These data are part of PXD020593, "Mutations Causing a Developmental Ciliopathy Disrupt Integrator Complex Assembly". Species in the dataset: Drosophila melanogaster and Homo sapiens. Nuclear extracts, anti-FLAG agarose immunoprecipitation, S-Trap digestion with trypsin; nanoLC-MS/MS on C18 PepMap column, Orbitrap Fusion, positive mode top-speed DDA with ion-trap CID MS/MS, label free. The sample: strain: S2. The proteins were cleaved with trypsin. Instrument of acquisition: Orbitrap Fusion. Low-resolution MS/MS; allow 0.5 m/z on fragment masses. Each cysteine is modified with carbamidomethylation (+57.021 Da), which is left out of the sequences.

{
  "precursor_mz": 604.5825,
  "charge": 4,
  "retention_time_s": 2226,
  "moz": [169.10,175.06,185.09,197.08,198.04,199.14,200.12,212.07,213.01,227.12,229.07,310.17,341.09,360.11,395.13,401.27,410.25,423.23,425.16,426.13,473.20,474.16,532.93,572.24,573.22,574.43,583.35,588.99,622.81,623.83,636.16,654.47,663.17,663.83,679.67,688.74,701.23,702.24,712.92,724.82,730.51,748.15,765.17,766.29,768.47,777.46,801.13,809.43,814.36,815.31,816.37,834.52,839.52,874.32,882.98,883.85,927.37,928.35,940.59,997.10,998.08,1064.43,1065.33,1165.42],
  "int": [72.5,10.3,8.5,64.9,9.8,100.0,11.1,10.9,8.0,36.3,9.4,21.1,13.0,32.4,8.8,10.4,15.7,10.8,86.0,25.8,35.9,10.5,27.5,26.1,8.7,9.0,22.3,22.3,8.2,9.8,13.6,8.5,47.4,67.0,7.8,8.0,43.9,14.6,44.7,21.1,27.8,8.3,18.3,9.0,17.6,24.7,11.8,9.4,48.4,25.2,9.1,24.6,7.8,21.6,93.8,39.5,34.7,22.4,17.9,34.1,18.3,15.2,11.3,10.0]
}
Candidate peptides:
1. LLPVLDPNEVCTHLLEVLNAR - 99%
Elemental formula: C107H179N29O32S; Calculated monoisotopic mass: 2414.2992 Da; Bonds covered: 17 of 20; Protein match: CG9273-PA (CG9273, C0MJ04); Protein positions: 123-143; Order not shown by the fragments: P3-V4, N19-A20
Fragment annotation: 175.06 -> y1 | 199.14 -> a2 | 227.12 -> b2 | 229.07 -> y2-NH3 | 360.11 -> y3 | 423.23 -> b4 | 473.20 -> y4 | 474.16 -> y4 isotope | 532.93 -> y9++ | 572.24 -> y5 | 573.22 -> y5 isotope | 574.43 -> y10-H2O++ | 583.35 -> y10++ | 588.99 -> y15+++ | 663.83 -> y11++ | 701.23 -> y6 | 702.24 -> y6 isotope | 712.92 -> y12++ | 777.46 -> y13++ | 814.36 -> y7 | 815.31 -> y7 isotope | 834.52 -> y14++ | 882.98 -> y15++ | 927.37 -> y8 | 928.35 -> y8 isotope | 940.59 -> y16++ | 997.10 -> y17++ | 1064.43 -> y9 | 1065.33 -> y9 isotope